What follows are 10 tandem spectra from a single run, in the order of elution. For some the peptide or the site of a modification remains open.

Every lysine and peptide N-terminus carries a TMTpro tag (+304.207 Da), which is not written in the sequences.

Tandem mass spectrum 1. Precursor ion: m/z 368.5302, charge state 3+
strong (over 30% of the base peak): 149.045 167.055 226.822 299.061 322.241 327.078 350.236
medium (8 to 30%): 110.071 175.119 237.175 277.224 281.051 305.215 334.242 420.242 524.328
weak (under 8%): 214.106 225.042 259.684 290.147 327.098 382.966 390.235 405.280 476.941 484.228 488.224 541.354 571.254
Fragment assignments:
* 175.119 = y1 +R
* 290.147 = y2 +D
* 214.106 = y3++ +H
* 484.228 = y4 +G
* 571.254 = y5 +S
* 420.242 = b1 +D
* 110.071 = imm(H)
* 305.215 = intact tag
Candidate: DLSGHDR
Reliability: probable
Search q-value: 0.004
From protein: Release factor glutamine methyltransferase (hemK, Q6MRK8)

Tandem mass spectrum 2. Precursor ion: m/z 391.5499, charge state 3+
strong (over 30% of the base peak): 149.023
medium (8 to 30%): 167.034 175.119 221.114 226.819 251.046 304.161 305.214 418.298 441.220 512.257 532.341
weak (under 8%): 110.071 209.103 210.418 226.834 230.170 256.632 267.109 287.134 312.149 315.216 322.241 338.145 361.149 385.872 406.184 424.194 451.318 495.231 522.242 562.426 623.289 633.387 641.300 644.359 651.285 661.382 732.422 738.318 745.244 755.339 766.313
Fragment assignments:
* 175.119 = y1 +R
* 304.161 = y2 +E
* 441.220 = y3 +H
* 221.114 = y3++
* 512.257 = y4 +A
* 256.632 = y4++
* 641.300 = y5 +E
* 755.339 = y6 +N
* 418.298 = b1 +L
* 532.341 = b2 +N
* 661.382 = b3 +E
* 732.422 = b4 +A
* 287.134 = y2-NH3
* 424.194 = y3-NH3
* 495.231 = y4-NH3
* 623.289 = y5-H2O
* 312.149 = y5-H2O++
* 738.318 = y6-NH3
* 644.359 = b3-NH3
* 633.387 = a3
* 385.872 = parent-NH3+++
* 209.103 = AH internal
* 267.109 = HE internal
* 338.145 = EAH internal
* 110.071 = imm(H)
* 305.214 = intact tag
Candidate: LNEAHER
Reliability: secure
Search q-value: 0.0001
From protein: Hypthetical protein (Bd2100, Q6MLB4)

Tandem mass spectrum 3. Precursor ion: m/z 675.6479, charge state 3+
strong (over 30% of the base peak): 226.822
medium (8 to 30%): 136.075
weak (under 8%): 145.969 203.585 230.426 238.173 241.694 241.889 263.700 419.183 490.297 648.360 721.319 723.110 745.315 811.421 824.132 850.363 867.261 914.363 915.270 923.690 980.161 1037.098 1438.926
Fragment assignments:
* 914.363 = y7
* 490.297 = b2 +NA
* 648.360 = b4 +AS
* 811.421 = b5 +Y
* 850.363 = y7-CH4SO
* 136.075 = imm(Y)
Candidate: NAASYNSVEYNM(ox)ADR
Reliability: probable
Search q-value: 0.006
From protein: Bdellovibrio beta-sandwich domain-containing protein (Bd1046, Q6MP22)

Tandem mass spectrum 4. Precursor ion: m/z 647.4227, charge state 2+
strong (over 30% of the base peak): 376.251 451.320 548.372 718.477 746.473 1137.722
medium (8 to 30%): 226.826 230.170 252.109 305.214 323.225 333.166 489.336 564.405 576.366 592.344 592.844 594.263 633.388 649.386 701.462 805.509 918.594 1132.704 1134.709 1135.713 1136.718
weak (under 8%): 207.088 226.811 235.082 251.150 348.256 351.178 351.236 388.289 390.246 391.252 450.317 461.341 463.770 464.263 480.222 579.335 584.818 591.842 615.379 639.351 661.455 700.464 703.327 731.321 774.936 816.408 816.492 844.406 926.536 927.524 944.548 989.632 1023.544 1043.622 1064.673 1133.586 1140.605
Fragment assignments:
* 451.320 = y1 +K
* 548.372 = y2 +P
* 661.455 = y3 +L
* 718.477 = y4 +G
* 805.509 = y5 +S
* 918.594 = y6 +L
* 376.251 = b1 +A
* 489.336 = b2 +L
* 576.366 = b3 +S
* 633.388 = b4 +G
* 746.473 = b5 +L
* 700.464 = y4-H2O
* 615.379 = b4-H2O
* 348.256 = a1
* 461.341 = a2
* 305.214 = intact tag
Candidate: ALSGLPK
Reliability: secure
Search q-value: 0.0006
From protein: Holliday junction branch migration complex subunit RuvA (ruvA, Q6MKB7)

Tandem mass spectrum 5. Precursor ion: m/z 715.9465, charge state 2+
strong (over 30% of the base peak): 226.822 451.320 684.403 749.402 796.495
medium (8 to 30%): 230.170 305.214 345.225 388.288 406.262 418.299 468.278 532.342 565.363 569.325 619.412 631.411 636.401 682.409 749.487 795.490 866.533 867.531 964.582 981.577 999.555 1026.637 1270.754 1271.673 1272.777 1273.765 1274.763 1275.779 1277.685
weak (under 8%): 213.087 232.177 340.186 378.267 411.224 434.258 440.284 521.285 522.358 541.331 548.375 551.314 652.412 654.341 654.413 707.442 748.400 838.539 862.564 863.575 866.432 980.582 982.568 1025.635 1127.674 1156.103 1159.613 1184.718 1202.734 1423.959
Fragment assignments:
* 451.320 = y1 +K
* 565.363 = y2 +N
* 636.401 = y3 +A
* 749.487 = y4 +L
* 862.564 = y5 +I
* 1025.635 = y6 +Y
* 406.262 = b1 +T
* 569.325 = b2 +Y
* 682.409 = b3 +I
* 795.490 = b4 +L
* 866.533 = b5 +A
* 980.582 = b6 +N
* 551.314 = b2-H2O
* 378.267 = a1
* 541.331 = a2
* 654.413 = a3
* 838.539 = a5
* 707.442 = parent-NH3++
* 305.214 = intact tag
Candidate: TYILANK
Reliability: secure
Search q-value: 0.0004
From protein: tRNA modification GTPase MnmE (mnmE, Q6MGL5)

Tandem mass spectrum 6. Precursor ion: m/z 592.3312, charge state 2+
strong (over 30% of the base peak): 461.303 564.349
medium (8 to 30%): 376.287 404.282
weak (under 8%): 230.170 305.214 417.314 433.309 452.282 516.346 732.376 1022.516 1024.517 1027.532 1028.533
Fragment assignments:
* 732.376 = y7
* 452.282 = b1 +F
* 305.214 = intact tag
Candidate: FPFAANGR
Reliability: uncertain

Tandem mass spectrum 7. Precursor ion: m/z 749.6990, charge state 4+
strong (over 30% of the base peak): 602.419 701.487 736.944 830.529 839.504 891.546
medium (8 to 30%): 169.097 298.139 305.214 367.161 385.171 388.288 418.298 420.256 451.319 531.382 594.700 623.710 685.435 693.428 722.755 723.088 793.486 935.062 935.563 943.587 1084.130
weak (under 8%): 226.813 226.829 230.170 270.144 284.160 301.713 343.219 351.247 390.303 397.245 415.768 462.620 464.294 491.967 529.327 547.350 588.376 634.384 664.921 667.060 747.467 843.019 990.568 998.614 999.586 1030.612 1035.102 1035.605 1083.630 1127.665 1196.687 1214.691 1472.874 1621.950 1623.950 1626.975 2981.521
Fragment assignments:
* 451.319 = y1 +K
* 588.376 = y2 +H
* 685.435 = y3 +P
* 343.219 = y3++
* 839.504 = y5 +PG
* 420.256 = y5++
* 664.921 = y7++ +GK
* 693.428 = y8++ +G
* 462.620 = y8+++
* 1472.874 = y9 +S
* 736.944 = y9++
* 793.486 = y10++ +L
* 529.327 = y10+++
* 843.019 = y11++ +V
* 891.546 = y12++ +P
* 594.700 = y12+++
* 935.062 = y13++ +S
* 623.710 = y13+++
* 999.586 = y14++ +E
* 1035.102 = y15++ +A
* 1083.630 = y16++ +P
* 722.755 = y16+++
* 418.298 = b1 +I
* 531.382 = b2 +I
* 602.419 = b3 +A
* 701.487 = b4 +V
* 830.529 = b5 +E
* 998.614 = b7 +PA
* 1127.665 = b8 +E
* 1214.691 = b9 +S
* 1196.687 = b9-H2O
* 390.303 = a1
* 169.097 = PA internal
* 284.160 = SPV internal
* 298.139 = EPA internal
* 385.171 = PAES internal
* 397.245 = SPVL internal
* 547.350 = GGK internal
* 634.384 = SGGK internal
* 305.214 = intact tag
* 723.088 = y16+++ iso1
* 935.563 = y13++ iso1
* 1035.605 = y15++ iso1
* 1084.130 = y16++ iso1
Candidate: IIAVEPAESPVLSGGKPGPHK
Reliability: secure
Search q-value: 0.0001
From protein: cysteine synthase (Bd1710, Q6MMC6)

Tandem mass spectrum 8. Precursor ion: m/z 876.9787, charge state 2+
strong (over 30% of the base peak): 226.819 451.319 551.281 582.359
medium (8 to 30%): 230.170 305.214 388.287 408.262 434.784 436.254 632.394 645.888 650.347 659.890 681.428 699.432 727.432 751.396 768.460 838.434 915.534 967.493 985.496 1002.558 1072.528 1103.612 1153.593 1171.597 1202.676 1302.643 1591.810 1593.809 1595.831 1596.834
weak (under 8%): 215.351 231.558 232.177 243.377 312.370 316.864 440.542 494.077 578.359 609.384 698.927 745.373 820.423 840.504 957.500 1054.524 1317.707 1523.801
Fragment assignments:
* 451.319 = y1 +K
* 582.359 = y2 +M
* 681.428 = y3 +V
* 768.460 = y4 +S
* 915.534 = y5 +F
* 1002.558 = y6 +S
* 1103.612 = y7 +T
* 1202.676 = y8 +V
* 1317.707 = y9 +D
* 436.254 = b1 +M
* 551.281 = b2 +D
* 650.347 = b3 +V
* 751.396 = b4 +T
* 838.434 = b5 +S
* 985.496 = b6 +F
* 1072.528 = b7 +S
* 1171.597 = b8 +V
* 1302.643 = b9 +M
* 820.423 = b5-H2O
* 967.493 = b6-H2O
* 1054.524 = b7-H2O
* 1153.593 = b8-H2O
* 408.262 = a1
* 957.500 = a6
* 305.214 = intact tag
Candidate: MDVTSFSVMK
Reliability: secure
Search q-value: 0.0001
From protein: Uncharacterized protein (Bd3558, Q6MHI4)

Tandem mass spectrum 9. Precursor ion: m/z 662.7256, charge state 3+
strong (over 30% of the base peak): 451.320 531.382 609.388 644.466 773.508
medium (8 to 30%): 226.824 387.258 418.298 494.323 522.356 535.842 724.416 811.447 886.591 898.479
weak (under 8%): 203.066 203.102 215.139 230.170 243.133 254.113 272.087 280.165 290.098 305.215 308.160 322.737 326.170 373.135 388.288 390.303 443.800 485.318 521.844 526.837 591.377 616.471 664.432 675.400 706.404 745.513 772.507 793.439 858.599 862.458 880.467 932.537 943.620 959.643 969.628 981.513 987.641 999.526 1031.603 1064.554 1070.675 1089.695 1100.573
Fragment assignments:
* 451.320 = y1 +K
* 522.356 = y2 +A
* 609.388 = y3 +S
* 724.416 = y4 +D
* 811.447 = y5 +S
* 898.479 = y6 +S
* 999.526 = y7 +T
* 1100.573 = y8 +T
* 418.298 = b1 +I
* 531.382 = b2 +L
* 644.466 = b3 +L
* 773.508 = b4 +E
* 886.591 = b5 +L
* 987.641 = b6 +T
* 591.377 = y3-H2O
* 706.404 = y4-H2O
* 793.439 = y5-H2O
* 880.467 = y6-H2O
* 981.513 = y7-H2O
* 969.628 = b6-H2O
* 1070.675 = b7-H2O
* 390.303 = a1
* 616.471 = a3
* 745.513 = a4
* 858.599 = a5
* 959.643 = a6
* 203.066 = SD internal
* 203.102 = TT internal
* 215.139 = LT internal
* 243.133 = LE internal
* 272.087 = SSD-H2O internal
* 290.098 = SSD internal
* 305.215 = intact tag
Candidate: ILLELTTSSDSAK
Reliability: secure
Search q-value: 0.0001
From protein: PhnB-like domain-containing protein (Bd1884, Q6MLW9)

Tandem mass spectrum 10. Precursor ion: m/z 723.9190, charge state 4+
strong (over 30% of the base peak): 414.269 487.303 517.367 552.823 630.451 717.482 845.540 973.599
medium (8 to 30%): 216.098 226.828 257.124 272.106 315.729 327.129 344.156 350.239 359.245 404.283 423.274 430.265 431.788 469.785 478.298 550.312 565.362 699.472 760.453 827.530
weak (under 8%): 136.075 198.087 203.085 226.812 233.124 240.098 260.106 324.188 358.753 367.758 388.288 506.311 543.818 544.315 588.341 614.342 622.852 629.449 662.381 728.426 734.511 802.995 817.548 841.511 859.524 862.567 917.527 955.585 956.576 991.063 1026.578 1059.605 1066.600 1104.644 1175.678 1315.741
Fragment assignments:
* 565.362 = y2 +NK
* 728.426 = y3 +Y
* 841.511 = y4 +L
* 550.312 = b3 +SGT
* 760.453 = b5 +PL
* 859.524 = b6 +V
* 1059.605 = b8 +EA
* 802.995 = b10++ +IK
* 917.527 = b12++ +ND
* 991.063 = b13++ +F
* 1026.578 = b14++ +A
* 136.075 = imm(Y)
Candidate: SGTPLVEAIKNDFALYNK
Reliability: probable
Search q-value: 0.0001
From protein: Fido domain-containing protein (Bd2033, Q6MLH7)

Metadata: The sample was prepared from Bdellovibrio bacteriovorus HD100. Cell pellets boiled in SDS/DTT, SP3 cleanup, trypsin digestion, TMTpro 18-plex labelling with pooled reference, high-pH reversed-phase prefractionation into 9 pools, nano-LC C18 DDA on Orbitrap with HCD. The sample: strain: HD100 and K-12 MG1655; material: cell pellet; genotype: wild type; medium: Ca/HEPES buffer. Digestion was done with trypsin. MS used: Orbitrap Fusion Lumos.